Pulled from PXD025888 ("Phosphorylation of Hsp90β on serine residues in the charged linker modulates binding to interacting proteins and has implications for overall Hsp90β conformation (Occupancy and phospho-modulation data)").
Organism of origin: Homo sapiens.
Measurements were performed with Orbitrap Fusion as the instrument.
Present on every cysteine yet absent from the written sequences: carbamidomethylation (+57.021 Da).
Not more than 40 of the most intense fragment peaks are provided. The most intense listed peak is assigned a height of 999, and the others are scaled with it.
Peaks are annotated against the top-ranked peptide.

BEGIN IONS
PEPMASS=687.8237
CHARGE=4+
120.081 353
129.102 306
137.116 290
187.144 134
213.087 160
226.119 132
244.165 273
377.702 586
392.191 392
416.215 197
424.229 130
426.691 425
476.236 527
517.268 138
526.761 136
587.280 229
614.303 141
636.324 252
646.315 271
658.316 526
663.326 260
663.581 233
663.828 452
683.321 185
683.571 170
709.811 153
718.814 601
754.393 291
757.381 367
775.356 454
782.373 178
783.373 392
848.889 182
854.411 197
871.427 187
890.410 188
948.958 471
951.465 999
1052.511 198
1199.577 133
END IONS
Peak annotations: no assignments
Putative peptide: not identified
Measured neutral mass: 2747.266 Da